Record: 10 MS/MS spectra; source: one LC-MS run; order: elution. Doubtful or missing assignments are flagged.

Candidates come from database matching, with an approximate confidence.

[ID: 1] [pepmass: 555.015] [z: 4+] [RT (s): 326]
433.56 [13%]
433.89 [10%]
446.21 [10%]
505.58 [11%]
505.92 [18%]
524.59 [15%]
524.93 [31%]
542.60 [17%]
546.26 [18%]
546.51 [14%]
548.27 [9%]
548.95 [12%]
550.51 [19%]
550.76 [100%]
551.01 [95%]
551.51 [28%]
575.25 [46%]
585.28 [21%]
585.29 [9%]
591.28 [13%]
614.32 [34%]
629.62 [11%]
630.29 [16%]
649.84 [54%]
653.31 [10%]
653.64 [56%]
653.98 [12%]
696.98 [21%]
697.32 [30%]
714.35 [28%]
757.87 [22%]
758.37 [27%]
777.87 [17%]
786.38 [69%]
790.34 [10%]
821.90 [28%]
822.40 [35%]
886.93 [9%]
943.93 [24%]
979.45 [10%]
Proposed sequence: KMADEAGSEAHREGETRNTK
How sure: 99%
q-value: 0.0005
Interpreted peaks: y11^3 433.56; b4 446.21; y13^3 505.58; y13^3 13C 505.92; y14^3 524.59; y15^3 548.27; p-18^4 550.51; p-17^4 550.76; p-17^4 13C 551.01; b5 575.25; y16^3 591.28; y10^2 614.32; y17^3 629.62; y11^2 649.84; y18^3 653.31; y19^3 696.98; y19^3 13C 697.32; y12^2 714.35; y13^2 757.87; y13^2 13C 758.37; y14-17^2 777.87; y14^2 786.38; b8 790.34; y15^2 821.90; y15^2 13C 822.40; y17^2 943.93; y18^2 979.45

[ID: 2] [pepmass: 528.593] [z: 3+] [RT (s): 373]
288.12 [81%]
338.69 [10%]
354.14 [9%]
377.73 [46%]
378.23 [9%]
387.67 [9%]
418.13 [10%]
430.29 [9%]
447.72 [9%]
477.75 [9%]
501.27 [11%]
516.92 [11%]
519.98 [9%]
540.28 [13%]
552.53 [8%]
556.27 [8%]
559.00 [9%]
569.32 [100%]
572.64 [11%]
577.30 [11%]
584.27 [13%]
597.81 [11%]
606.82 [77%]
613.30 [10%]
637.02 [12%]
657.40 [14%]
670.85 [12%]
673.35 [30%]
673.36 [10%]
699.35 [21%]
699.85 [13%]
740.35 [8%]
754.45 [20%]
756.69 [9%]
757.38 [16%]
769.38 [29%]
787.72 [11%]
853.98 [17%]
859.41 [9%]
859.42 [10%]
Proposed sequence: ADGQPGAKGEPGDTGVK
How sure: 90%
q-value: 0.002
Interpreted peaks: b4-18 354.14; y5-18 501.27; int. PGAKGE 540.28; y13-18^2 597.81; y13^2 606.82; y14^2 670.85; y7 673.35; y15^2 699.35; y9 859.42

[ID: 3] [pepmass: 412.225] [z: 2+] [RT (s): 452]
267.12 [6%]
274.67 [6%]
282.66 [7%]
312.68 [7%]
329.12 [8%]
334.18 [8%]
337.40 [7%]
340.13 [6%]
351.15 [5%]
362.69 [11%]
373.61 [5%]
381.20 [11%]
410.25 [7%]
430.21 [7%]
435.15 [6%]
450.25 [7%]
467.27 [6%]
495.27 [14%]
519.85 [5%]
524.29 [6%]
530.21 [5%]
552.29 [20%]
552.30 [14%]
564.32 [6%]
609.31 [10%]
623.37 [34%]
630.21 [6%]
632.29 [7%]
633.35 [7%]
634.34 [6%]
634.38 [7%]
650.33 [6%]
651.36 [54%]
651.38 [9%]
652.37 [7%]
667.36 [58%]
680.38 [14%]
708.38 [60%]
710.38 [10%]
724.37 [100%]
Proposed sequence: VGPRGPSGP
How sure: 99%
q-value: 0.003
Interpreted peaks: b6^2 282.66; y7^2 334.18; y8^2 362.69; b4 410.25; b5-17 450.25; b5 467.27; y6-18 552.29; b6 564.32; a7 623.37; b7-18 633.35; y7-17 650.33; b7 651.36; y7 667.36; a8 680.38; b8 708.38; y8 724.37

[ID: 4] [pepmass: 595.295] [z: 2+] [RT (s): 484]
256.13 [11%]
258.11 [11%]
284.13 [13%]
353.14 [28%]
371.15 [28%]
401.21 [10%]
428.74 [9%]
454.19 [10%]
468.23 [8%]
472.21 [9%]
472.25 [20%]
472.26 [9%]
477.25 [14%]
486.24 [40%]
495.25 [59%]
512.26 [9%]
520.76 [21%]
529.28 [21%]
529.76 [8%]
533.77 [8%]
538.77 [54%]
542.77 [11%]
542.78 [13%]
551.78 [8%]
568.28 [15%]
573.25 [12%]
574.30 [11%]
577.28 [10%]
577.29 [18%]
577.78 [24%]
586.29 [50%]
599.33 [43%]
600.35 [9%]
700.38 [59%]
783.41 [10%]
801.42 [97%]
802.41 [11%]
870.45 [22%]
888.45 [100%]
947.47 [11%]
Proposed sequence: [Acetyl]-ASTSTTIRSHS
How sure: 99%
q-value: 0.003
Interpreted peaks: b3-18 284.13; b4-18 371.15; y7^2 401.21; y4-18 468.23; b5-18 472.21; y4 486.24; y9^2 495.25; y10-18^2 529.76; b10-18^2 533.77; y10^2 538.77; b10^2 542.78; b6-18 573.25; p-18^2 586.29; y5 599.33; y6 700.38; y7-18 783.41; y7 801.42; y8-18 870.45; y8 888.45; b9 947.47

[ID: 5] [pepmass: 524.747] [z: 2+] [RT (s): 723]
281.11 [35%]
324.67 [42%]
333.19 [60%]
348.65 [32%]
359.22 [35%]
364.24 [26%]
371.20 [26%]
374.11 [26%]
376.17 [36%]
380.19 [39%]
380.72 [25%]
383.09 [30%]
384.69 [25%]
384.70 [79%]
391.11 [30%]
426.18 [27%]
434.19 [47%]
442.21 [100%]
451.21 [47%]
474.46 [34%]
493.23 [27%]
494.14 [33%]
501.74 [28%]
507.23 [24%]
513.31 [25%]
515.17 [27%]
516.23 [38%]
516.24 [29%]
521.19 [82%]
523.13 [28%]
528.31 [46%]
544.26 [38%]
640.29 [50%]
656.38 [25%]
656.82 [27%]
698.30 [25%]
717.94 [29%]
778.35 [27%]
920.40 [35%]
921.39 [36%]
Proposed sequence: KGTLQHCDF
How sure: 95%
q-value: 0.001
Interpreted peaks: y2 281.11; b6-17^2 324.67; b6^2 333.19; b7-17^2 376.17; b7^2 384.70; b8^2 442.21; p-17^2 516.23; y4 521.19; b5 528.31; y8 920.40

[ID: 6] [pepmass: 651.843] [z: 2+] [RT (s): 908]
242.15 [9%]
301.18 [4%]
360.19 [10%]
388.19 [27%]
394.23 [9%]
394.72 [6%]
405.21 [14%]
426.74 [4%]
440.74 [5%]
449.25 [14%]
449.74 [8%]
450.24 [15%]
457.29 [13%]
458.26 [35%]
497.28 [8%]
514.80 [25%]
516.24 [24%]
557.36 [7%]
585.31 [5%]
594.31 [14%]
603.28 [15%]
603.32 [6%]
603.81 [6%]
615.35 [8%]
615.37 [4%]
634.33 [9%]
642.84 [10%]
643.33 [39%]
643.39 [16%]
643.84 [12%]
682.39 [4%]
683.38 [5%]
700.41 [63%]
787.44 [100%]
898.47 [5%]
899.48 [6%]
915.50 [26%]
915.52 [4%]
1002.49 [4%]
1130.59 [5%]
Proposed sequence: [Gln->pyro-Glu]-QYLQSGSVRKGP
How sure: 99%
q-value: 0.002
Interpreted peaks: y3 301.18; a3 360.19; b3 388.19; y8^2 394.23; int. YLQ 405.21; y9-18^2 449.25; y9-17^2 449.74; y4 457.29; y9^2 458.26; y10^2 514.80; b4 516.24; b11-18^2 585.31; b11^2 594.31; b5 603.28; p-18^2 642.84; p-17^2 643.33; y6 643.39; y7-18 682.39; y7-17 683.38; y7 700.41; y8 787.44; y9-17 898.47; y9 915.50; b9 1002.49; b10 1130.59

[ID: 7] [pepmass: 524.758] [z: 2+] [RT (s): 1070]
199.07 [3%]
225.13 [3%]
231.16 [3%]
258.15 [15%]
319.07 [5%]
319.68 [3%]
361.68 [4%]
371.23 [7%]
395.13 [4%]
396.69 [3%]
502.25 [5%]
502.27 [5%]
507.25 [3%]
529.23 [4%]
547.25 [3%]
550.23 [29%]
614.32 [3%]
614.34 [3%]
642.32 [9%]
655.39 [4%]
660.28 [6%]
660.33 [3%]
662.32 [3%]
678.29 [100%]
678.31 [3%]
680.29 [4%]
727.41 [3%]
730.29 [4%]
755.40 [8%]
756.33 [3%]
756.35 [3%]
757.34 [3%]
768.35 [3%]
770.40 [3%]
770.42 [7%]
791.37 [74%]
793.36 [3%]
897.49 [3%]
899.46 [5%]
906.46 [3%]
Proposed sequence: SGLLQRDEM
How sure: 99%
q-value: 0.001
Interpreted peaks: b3 258.15; int. QRDE 529.23; y4 550.23; b6 655.39; y5-18 660.28; y5 678.29; b7 770.42; y6 791.37; b8 899.46

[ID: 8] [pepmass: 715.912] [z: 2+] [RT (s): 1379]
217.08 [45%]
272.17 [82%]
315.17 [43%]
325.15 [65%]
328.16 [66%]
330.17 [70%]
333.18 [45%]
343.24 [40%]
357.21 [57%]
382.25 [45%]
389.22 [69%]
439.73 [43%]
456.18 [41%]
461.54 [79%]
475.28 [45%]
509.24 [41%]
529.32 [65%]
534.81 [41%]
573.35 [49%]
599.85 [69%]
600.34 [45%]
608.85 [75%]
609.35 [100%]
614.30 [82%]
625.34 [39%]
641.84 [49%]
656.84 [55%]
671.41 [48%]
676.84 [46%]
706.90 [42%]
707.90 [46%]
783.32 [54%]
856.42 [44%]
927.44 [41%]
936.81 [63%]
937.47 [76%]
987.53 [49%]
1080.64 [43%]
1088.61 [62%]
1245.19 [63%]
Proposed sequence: TLKTQVQSVIDKA
How sure: 90%
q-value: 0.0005
Interpreted peaks: y3-18 315.17; y3 333.18; b3 343.24; int. IDK 357.21; y11-18^2 599.85; y11-17^2 600.34; y11^2 608.85; y11^2 13C 609.35; b6 671.41; p-18^2 706.90; y9 987.53; b10-18 1080.64; y10 1088.61

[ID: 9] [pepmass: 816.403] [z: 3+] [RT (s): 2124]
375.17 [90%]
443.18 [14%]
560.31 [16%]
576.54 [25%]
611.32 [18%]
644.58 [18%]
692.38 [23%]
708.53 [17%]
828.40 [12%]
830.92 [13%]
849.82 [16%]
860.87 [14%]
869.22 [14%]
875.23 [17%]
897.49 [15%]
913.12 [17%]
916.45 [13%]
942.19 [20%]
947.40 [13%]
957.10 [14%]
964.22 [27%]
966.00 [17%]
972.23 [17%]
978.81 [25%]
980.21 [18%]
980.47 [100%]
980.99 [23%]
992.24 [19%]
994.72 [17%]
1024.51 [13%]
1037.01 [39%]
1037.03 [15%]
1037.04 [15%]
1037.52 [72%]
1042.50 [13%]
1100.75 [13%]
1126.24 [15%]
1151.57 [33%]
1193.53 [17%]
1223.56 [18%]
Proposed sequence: [Gln->pyro-Glu]-QTTELQPLHGEESRADIAIPMQ
How sure: 60%
Interpreted peaks: y3 375.17; b4 443.18; b18^2 980.47; b19^2 1037.01; b19^2 13C 1037.52

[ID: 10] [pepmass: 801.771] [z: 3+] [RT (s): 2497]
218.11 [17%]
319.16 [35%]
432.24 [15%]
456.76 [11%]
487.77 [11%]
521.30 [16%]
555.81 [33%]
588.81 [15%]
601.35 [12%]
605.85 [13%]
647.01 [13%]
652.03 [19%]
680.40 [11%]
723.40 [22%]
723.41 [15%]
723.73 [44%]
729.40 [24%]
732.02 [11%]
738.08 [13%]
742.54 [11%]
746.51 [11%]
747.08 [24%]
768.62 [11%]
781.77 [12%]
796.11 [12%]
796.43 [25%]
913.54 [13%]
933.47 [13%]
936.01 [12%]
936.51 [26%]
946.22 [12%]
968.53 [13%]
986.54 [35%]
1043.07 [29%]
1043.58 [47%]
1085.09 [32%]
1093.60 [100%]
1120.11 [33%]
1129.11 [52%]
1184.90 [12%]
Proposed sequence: LETLKTQVQSVIDKASETLTAQ
How sure: 90%
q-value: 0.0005
Interpreted peaks: y2 218.11; y3 319.16; y4 432.24; b9^2 521.30; b10-18^2 555.81; y11^2 588.81; p-17^3 796.11; b8 913.54; b17^2 936.01; b18^2 986.54; b19^2 1043.07; b19^2 13C 1043.58; b20-17^2 1085.09; b20^2 1093.60; b21-18^2 1120.11; b21^2 1129.11

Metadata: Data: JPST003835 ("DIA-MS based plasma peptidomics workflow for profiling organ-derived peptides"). Species: Mus musculus. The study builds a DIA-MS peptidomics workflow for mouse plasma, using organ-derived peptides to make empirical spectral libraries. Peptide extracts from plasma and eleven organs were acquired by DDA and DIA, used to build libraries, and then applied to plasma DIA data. Conditions of this sample: material: plasma; extract: endogenous peptide extract. No enzymatic digestion preceded the measurement of these peptides. Mass spectrometer: timsTOF HT.